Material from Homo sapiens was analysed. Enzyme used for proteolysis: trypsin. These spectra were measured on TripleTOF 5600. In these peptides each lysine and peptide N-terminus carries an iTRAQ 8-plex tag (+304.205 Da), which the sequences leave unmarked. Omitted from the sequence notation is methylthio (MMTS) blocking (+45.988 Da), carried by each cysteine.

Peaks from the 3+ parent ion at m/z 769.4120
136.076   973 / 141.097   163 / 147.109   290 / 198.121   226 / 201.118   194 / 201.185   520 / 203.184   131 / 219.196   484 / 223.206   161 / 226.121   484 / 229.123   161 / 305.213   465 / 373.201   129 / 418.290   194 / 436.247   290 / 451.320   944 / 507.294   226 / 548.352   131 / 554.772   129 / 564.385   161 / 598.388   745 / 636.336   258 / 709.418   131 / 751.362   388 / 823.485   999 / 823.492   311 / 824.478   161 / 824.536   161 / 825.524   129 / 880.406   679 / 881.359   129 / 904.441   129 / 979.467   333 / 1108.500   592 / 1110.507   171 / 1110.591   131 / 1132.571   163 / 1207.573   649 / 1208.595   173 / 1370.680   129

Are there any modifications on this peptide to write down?
The answer is no.

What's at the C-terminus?
K = lysine.

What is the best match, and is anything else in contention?
MAEDEVEVYIPQFK [confident]

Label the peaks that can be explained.
136.076,immonium Y
226.121,int. PQ
305.213,cleaved tag
436.247,b1
451.320,y1
507.294,b2
598.388,y2
636.336,b3
709.418,y3-NH3
751.362,b4
823.492,y4
880.406,b5
979.467,b6
1108.500,b7
1207.573,b8